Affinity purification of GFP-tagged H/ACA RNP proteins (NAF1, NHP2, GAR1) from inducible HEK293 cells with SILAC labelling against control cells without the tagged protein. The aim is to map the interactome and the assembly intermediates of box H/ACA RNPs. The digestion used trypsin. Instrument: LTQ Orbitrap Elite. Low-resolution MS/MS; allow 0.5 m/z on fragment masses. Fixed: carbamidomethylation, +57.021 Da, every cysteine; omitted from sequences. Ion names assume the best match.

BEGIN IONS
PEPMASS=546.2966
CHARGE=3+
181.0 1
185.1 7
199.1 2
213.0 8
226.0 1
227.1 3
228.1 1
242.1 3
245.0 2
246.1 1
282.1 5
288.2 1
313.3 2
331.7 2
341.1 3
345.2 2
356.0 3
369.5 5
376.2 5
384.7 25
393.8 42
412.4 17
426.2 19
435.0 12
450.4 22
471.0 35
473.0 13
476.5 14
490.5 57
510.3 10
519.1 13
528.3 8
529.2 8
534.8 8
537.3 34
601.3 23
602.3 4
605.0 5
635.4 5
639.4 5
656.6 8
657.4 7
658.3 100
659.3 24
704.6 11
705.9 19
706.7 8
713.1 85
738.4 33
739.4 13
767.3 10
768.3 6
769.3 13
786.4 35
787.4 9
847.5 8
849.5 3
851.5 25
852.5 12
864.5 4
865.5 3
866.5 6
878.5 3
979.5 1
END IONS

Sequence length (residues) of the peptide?
Length: 14 residues.

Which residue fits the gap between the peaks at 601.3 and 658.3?
gap=57.0; residue=glycine (G); residue mass=57.0

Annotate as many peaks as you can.
185.1 = a_2, 213.0 = b_2, 282.1 = y_2, 345.2 = b_3, 384.7 = y_7-H2O^2+, 393.8 = y_7^2+, 426.2 = b_7^2+, 450.4 = y_8^2+, 490.5 = b_8^2+, 510.3 = b_9-NH3^2+ or b_9-H2O^2+, 519.1 = b_9^2+, 601.3 = y_5, 602.3 = y_5 isotope, 605.0 = b_11^2+, 658.3 = y_6, 659.3 = y_6 isotope, 713.1 = y_12^2+, 738.4 = b_6, 739.4 = b_6 isotope, 769.3 = y_13^2+ or y_7-NH3, 786.4 = y_7, 787.4 = y_7 isotope, 851.5 = b_7, 852.5 = b_7 isotope, 979.5 = b_8

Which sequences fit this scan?
1) VIK(+4)DFMIQGGDFTR(+6): 0.99

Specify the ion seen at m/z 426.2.
Ion b_7^2+ is the peak at m/z 426.2: the first 7 residues (VIKDFMI), charge 2+.